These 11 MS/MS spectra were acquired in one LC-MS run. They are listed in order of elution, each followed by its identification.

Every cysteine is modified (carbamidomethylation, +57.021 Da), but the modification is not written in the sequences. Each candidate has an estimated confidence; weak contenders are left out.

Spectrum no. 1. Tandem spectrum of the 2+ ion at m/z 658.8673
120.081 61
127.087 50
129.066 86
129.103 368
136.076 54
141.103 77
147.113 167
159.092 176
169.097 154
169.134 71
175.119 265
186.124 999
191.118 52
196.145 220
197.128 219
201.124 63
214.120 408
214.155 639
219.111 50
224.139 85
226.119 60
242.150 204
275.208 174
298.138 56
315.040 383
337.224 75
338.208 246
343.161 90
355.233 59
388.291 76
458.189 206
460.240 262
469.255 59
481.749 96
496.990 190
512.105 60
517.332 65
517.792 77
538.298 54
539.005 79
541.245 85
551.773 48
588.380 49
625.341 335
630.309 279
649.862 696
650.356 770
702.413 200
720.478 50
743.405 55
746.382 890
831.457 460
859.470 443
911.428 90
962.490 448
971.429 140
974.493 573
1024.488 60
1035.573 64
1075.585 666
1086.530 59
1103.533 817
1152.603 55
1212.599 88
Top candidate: QILMENAELKK, probability 0.99
PTMs: none
Measured neutral mass: 1315.720 Da
Peak annotations: 147.113 -> y1 +K, 275.208 -> y2 +K, 388.291 -> y3 +L, 517.332 -> y4 +E, 588.380 -> y5 +A, 702.413 -> y6 +N, 831.457 -> y7 +E, 962.490 -> y8 +M, 481.749 -> y8 2+, 1075.585 -> y9 +L, 538.298 -> y9 2+, 242.150 -> b2 +QI, 355.233 -> b3 +L, 129.103 -> y1-H2O, 224.139 -> b2-H2O, 337.224 -> b3-H2O, 338.208 -> b3-NH3, 469.255 -> b4-NH3, 911.428 -> b8-H2O, 1152.603 -> b10-H2O, 214.155 -> a2, 649.862 -> precursor-H2O 2+, 650.356 -> precursor-NH3 2+

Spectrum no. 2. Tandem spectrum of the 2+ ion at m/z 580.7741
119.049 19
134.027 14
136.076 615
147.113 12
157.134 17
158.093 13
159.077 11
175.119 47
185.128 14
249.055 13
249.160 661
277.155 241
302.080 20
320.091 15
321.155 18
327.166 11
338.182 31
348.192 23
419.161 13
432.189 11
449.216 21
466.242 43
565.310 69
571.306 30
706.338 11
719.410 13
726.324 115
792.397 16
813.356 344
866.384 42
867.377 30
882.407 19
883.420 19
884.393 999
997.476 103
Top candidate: YLASCVQ[+0.9840]YR, probability 0.99
PTMs: deamidation on Q7
Measured neutral mass: 1159.534 Da
Peak annotations: 175.119 -> y1 +R, 338.182 -> y2 +Y, 726.324 -> y5 +CVQ[+0.9840], 813.356 -> y6 +S, 884.393 -> y7 +A, 997.476 -> y8 +L, 277.155 -> b2 +YL, 348.192 -> b3 +A, 158.093 -> y1-NH3, 321.155 -> y2-NH3, 449.216 -> y3-H2O, 866.384 -> y7-H2O, 249.160 -> a2, 157.134 -> int LA-CO, 159.077 -> int AS, 185.128 -> int LA, 432.189 -> int LASC, 136.076 -> imm(Y)

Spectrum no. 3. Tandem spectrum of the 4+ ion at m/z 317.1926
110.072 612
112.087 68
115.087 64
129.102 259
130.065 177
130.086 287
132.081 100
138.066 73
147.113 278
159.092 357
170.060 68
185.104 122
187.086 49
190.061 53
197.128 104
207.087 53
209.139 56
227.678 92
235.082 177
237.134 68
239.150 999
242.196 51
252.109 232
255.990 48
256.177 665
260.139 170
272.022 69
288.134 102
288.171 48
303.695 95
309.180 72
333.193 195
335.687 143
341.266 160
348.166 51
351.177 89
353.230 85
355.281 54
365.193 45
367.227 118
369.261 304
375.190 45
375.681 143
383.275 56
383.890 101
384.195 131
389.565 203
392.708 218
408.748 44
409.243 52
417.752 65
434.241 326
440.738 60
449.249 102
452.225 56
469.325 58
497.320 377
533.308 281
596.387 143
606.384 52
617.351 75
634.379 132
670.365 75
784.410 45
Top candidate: VRILNHVTWK, probability 0.99
PTMs: none
Measured neutral mass: 1264.741 Da
Peak annotations: 147.113 -> y1 +K, 333.193 -> y2 +W, 434.241 -> y3 +T, 533.308 -> y4 +V, 670.365 -> y5 +H, 335.687 -> y5 2+, 784.410 -> y6 +N, 392.708 -> y6 2+, 449.249 -> y7 2+ +L, 389.565 -> y9 3+ +RI, 256.177 -> b2 +VR, 369.261 -> b3 +I, 596.387 -> b5 +LN, 367.227 -> b6 2+ +H, 129.102 -> y1-H2O, 130.086 -> y1-NH3, 384.195 -> y6-NH3 2+, 440.738 -> y7-NH3 2+, 239.150 -> b2-NH3, 341.266 -> a3, 209.139 -> int HV-CO, 237.134 -> int HV, 252.109 -> int NH, 260.139 -> int TW-CO, 288.134 -> int TW, 351.177 -> int NHV, 365.193 -> int LNH, 383.275 -> int RIL, 452.225 -> int NHVT, 497.320 -> int RILN, 110.072 -> imm(H), 112.087 -> imm(R-NH3), 159.092 -> imm(W)

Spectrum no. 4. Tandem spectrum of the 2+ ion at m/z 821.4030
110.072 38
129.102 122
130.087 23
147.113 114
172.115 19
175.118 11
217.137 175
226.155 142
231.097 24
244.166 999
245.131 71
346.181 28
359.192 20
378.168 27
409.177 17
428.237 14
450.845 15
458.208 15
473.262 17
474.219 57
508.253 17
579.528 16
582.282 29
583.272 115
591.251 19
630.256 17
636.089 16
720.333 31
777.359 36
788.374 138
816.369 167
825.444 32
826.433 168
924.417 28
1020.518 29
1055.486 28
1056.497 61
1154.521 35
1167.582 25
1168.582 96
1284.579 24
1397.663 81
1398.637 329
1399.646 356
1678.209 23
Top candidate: MITEFGHPAAIN[+0.9840]DPK, probability 0.99
PTMs: deamidation on N12
Measured neutral mass: 1640.791 Da
Peak annotations: 147.113 -> y1 +K, 244.166 -> y2 +P, 359.192 -> y3 +D, 474.219 -> y4 +N[+0.9840], 826.433 -> y8, 1020.518 -> y10 +GH, 1167.582 -> y11 +F, 1397.663 -> y13 +TE, 245.131 -> b2 +MI, 346.181 -> b3 +T, 816.369 -> b7, 1055.486 -> b10 +PAA, 1168.582 -> b11 +I, 1398.637 -> b13 +N[+0.9840]D, 129.102 -> y1-H2O, 130.087 -> y1-NH3, 226.155 -> y2-H2O, 217.137 -> a2, 788.374 -> a7, 231.097 -> int TE, 378.168 -> int TEF, 583.272 -> int PAAIN[+0.9840]D, 110.072 -> imm(H), 1399.646 -> b13 M+1

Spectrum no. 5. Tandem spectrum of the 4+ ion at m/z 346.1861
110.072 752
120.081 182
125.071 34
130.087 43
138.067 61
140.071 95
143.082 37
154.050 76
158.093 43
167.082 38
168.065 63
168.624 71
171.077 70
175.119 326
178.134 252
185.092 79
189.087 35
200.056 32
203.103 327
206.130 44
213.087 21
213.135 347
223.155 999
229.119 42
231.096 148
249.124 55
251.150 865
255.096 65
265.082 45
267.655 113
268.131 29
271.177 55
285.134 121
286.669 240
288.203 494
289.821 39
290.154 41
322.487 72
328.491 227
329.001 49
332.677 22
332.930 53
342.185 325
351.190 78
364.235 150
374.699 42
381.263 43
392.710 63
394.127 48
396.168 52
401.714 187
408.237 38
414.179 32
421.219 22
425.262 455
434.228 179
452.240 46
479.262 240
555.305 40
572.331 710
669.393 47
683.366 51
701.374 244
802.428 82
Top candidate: HILN[+0.9840]TTEFHLR, probability 0.99
PTMs: deamidation on N4
Measured neutral mass: 1380.715 Da
Peak annotations: 175.119 -> y1 +R, 288.203 -> y2 +L, 425.262 -> y3 +H, 213.135 -> y3 2+, 572.331 -> y4 +F, 286.669 -> y4 2+, 701.374 -> y5 +E, 351.190 -> y5 2+, 802.428 -> y6 +T, 401.714 -> y6 2+, 452.240 -> y7 2+ +T, 251.150 -> b2 +HI, 364.235 -> b3 +L, 479.262 -> b4 +N[+0.9840], 158.093 -> y1-NH3, 271.177 -> y2-NH3, 408.237 -> y3-NH3, 555.305 -> y4-NH3, 683.366 -> y5-H2O, 342.185 -> y5-H2O 2+, 392.710 -> y6-H2O 2+, 223.155 -> a2, 185.092 -> int TT-H2O, 203.103 -> int TT, 213.087 -> int TE-H2O, 229.119 -> int LN[+0.9840], 231.096 -> int TE, 285.134 -> int FH, 396.168 -> int EFH-H2O, 414.179 -> int EFH, 110.072 -> imm(H), 120.081 -> imm(F)

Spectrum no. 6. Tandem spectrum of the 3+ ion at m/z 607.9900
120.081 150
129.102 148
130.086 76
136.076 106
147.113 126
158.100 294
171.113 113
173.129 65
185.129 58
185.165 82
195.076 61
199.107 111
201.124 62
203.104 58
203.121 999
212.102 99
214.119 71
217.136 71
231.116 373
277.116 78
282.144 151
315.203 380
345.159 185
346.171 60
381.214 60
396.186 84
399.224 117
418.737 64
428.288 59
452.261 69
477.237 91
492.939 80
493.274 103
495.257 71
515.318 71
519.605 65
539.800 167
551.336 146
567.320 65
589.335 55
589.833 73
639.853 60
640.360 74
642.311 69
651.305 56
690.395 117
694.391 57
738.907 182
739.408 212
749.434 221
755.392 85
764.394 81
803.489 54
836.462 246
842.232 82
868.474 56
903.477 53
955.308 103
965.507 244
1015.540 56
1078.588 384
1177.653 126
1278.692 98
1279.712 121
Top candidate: MVNPTTVLESPHSLPAK via the M+1 peak, probability 0.90
PTMs: none
Measured neutral mass: 1820.948 Da (M+1 peak)
Peak annotations: 147.113 -> y1 +K, 315.203 -> y3 +PA, 428.288 -> y4 +L, 515.318 -> y5 +S, 749.434 -> y7 +PH, 836.462 -> y8 +S, 418.737 -> y8 2+, 965.507 -> y9 +E, 1078.588 -> y10 +L, 539.800 -> y10 2+, 1177.653 -> y11 +V, 589.335 -> y11 2+, 1278.692 -> y12 +T, 639.853 -> y12 2+, 738.907 -> y14 2+ +PT, 492.939 -> y14 3+, 231.116 -> b2 +MV, 345.159 -> b3 +N, 129.102 -> y1-H2O, 130.086 -> y1-NH3, 201.124 -> y2-NH3, 203.121 -> a2, 171.113 -> int PT-CO, 199.107 -> int PT, 203.104 -> int TT, 212.102 -> int NP, 214.119 -> int VN, 399.224 -> int PTTV, 493.274 -> y14 3+ M+1, 589.833 -> y11 2+ M+1, 640.360 -> y12 2+ M+1, 739.408 -> y14 2+ M+1

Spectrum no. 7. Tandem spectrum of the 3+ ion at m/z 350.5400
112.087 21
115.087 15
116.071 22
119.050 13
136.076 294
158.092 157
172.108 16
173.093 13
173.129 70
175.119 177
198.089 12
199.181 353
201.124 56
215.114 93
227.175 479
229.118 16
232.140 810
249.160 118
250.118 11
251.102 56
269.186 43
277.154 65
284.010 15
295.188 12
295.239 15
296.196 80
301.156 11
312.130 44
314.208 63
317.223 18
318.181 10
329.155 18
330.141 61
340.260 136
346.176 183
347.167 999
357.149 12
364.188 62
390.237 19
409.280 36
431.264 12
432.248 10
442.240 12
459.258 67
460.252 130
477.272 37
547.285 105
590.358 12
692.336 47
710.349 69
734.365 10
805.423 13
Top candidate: ILLYSLDGR, probability 0.90
PTMs: none
Measured neutral mass: 1048.598 Da
Peak annotations: 175.119 -> y1 +R, 232.140 -> y2 +G, 347.167 -> y3 +D, 460.252 -> y4 +L, 547.285 -> y5 +S, 710.349 -> y6 +Y, 227.175 -> b2 +IL, 340.260 -> b3 +L, 590.358 -> b5 +YS, 158.092 -> y1-NH3, 215.114 -> y2-NH3, 329.155 -> y3-H2O, 330.141 -> y3-NH3, 442.240 -> y4-H2O, 692.336 -> y6-H2O, 805.423 -> y7-H2O, 199.181 -> a2, 173.129 -> int SL-CO, 201.124 -> int SL, 229.118 -> int LD, 249.160 -> int LY-CO, 251.102 -> int YS, 277.154 -> int LY, 346.176 -> int LYS-H2O, 364.188 -> int LYS, 390.237 -> int LLY, 477.272 -> int LLYS, 112.087 -> imm(R-NH3), 136.076 -> imm(Y)

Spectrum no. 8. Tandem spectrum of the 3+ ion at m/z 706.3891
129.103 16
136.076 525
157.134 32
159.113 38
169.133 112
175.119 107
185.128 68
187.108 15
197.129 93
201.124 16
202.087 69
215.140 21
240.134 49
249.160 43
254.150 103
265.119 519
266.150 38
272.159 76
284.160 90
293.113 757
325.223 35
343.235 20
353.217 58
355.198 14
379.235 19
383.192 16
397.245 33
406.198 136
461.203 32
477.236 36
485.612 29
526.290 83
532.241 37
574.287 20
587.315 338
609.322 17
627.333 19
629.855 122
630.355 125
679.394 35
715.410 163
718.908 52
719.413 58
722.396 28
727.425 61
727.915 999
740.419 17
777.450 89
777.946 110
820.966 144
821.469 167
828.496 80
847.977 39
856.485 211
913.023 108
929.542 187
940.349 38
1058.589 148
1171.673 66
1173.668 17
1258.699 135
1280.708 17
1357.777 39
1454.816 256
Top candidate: YEIASVPVSLQ[+0.9840]TLKPVTDR, probability 0.99
PTMs: deamidation on Q11
Measured neutral mass: 2116.145 Da
Peak annotations: 175.119 -> y1 +R, 587.315 -> y5, 715.410 -> y6 +K, 828.496 -> y7 +L, 929.542 -> y8 +T, 1058.589 -> y9 +Q[+0.9840], 1171.673 -> y10 +L, 1258.699 -> y11 +S, 629.855 -> y11 2+, 1357.777 -> y12 +V, 679.394 -> y12 2+, 1454.816 -> y13 +P, 727.915 -> y13 2+, 777.450 -> y14 2+ +V, 820.966 -> y15 2+ +S, 856.485 -> y16 2+ +A, 913.023 -> y17 2+ +I, 293.113 -> b2 +YE, 406.198 -> b3 +I, 477.236 -> b4 +A, 718.908 -> y13-H2O 2+, 847.977 -> y16-NH3 2+, 265.119 -> a2, 157.134 -> int IA-CO, 159.113 -> int SV-CO, 169.133 -> int VP-CO, 185.128 -> int IA, 187.108 -> int SV, 197.129 -> int VP, 201.124 -> int SL, 215.140 -> int TL, 254.150 -> int IAS-H2O, 266.150 -> int SVP-H2O, 272.159 -> int IAS, 284.160 -> int SVP, 325.223 -> int KPV, 343.235 -> int TLK, 355.198 -> int ASVP, 397.245 -> int PVSL, 526.290 -> int PVSLQ[+0.9840], 627.333 -> int PVSLQ[+0.9840]T, 136.076 -> imm(Y), 630.355 -> y11 2+ M+1, 719.413 -> y13-H2O 2+ M+1, 777.946 -> y14 2+ M+1, 821.469 -> y15 2+ M+1

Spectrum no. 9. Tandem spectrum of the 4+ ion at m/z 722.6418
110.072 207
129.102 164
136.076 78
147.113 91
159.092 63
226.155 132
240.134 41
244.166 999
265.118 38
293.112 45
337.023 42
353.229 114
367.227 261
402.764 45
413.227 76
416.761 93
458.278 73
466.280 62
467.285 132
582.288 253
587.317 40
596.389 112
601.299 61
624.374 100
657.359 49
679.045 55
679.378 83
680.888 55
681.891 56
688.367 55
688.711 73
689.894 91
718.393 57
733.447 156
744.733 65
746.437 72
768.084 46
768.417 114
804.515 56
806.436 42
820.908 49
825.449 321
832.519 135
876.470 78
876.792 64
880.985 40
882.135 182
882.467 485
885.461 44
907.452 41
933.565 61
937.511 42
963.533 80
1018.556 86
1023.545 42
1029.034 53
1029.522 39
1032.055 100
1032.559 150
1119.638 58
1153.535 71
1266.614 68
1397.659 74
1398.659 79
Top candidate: VRILNHVTWKMITEFGHPAAINDPK, probability 0.99
PTMs: none
Measured neutral mass: 2886.538 Da
Peak annotations: 147.113 -> y1 +K, 244.166 -> y2 +P, 657.359 -> y6, 825.449 -> y8 +PA, 413.227 -> y8 2+, 820.908 -> y15 2+, 596.389 -> b5, 733.447 -> b6 +H, 367.227 -> b6 2+, 832.519 -> b7 +V, 416.761 -> b7 2+, 933.565 -> b8 +T, 467.285 -> b8 2+, 1119.638 -> b9 +W, 624.374 -> b10 2+ +K, 689.894 -> b11 2+ +M, 746.437 -> b12 2+ +I, 963.533 -> b16 2+, 1032.055 -> b17 2+ +H, 688.367 -> b17 3+, 768.084 -> b20 3+ +PAA, 882.135 -> b23 3+ +IND, 129.102 -> y1-H2O, 226.155 -> y2-H2O, 458.278 -> b8-H2O 2+, 680.888 -> b11-H2O 2+, 1023.545 -> b17-NH3 2+, 240.134 -> int PAA, 582.288 -> int PAAIND, 110.072 -> imm(H), 159.092 -> imm(W), 768.417 -> b20 3+ M+1, 882.467 -> b23 3+ M+1, 1032.559 -> b17 2+ M+1

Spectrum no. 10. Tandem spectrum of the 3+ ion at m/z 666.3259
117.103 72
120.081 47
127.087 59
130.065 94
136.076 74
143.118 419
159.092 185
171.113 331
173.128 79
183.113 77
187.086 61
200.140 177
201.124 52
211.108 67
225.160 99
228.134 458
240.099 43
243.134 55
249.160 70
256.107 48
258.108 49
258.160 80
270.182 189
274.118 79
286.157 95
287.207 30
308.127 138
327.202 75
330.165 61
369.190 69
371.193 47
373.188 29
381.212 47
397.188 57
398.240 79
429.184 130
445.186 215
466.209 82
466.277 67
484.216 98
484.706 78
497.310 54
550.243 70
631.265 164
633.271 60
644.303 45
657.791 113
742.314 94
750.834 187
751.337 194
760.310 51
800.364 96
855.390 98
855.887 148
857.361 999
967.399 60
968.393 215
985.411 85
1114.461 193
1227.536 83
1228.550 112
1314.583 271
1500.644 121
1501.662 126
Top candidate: GLVQVWSLEQ[+0.9840]PEWHCK, probability 0.99
PTMs: deamidation on Q10
Measured neutral mass: 1995.956 Da
Peak annotations: 985.411 -> y7, 1114.461 -> y8 +E, 1227.536 -> y9 +L, 1314.583 -> y10 +S, 657.791 -> y10 2+, 1500.644 -> y11 +W, 750.834 -> y11 2+, 800.364 -> y12 2+ +V, 171.113 -> b2 +GL, 270.182 -> b3 +V, 398.240 -> b4 +Q, 497.310 -> b5 +V, 967.399 -> y7-H2O, 968.393 -> y7-NH3, 484.216 -> y7-H2O 2+, 484.706 -> y7-NH3 2+, 742.314 -> y11-NH3 2+, 855.390 -> y13-H2O 2+, 855.887 -> y13-NH3 2+, 381.212 -> b4-NH3, 143.118 -> a2, 173.128 -> int SL-CO, 183.113 -> int SL-H2O, 200.140 -> int VQ-CO, 201.124 -> int SL, 228.134 -> int VQ, 243.134 -> int LE, 256.107 -> int WS-H2O, 258.160 -> int VW-CO, 274.118 -> int WS, 286.157 -> int VW, 327.202 -> int VQV, 330.165 -> int SLE, 373.188 -> int VWS, 550.243 -> int PEWH, 159.092 -> imm(W), 751.337 -> y11 2+ M+1, 1228.550 -> y9 M+1

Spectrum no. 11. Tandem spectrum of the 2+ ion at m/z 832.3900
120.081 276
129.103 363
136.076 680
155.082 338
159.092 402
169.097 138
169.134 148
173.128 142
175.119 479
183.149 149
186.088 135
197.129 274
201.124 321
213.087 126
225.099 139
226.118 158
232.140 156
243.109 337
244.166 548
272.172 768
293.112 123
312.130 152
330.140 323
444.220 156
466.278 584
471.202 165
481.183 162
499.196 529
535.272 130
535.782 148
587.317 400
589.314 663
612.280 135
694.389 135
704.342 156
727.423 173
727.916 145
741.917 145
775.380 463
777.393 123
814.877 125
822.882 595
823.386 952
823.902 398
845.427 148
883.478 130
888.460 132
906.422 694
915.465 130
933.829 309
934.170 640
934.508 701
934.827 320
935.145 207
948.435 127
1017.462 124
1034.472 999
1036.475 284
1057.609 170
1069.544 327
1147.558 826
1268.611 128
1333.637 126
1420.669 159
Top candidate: QNSWLQMADMSVPR via the M+1 peak, probability 0.90
PTMs: none
Measured neutral mass: 1662.765 Da (M+1 peak)
Peak annotations: 175.119 -> y1 +R, 272.172 -> y2 +P, 589.314 -> y5 +MSV, 704.342 -> y6 +D, 775.380 -> y7 +A, 906.422 -> y8 +M, 1034.472 -> y9 +Q, 1147.558 -> y10 +L, 1333.637 -> y11 +W, 1420.669 -> y12 +S, 243.109 -> b2 +QN, 330.140 -> b3 +S, 1017.462 -> y9-NH3, 225.099 -> b2-H2O, 312.130 -> b3-H2O, 499.196 -> b4-NH3, 612.280 -> b5-NH3, 822.882 -> precursor-H2O 2+, 823.386 -> precursor-NH3 2+, 169.134 -> int VP-CO, 197.129 -> int VP, 159.092 -> imm(W)

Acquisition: Sampled organism(s): Homo sapiens. Protease for the digest: trypsin. The fragmentation method was HCD.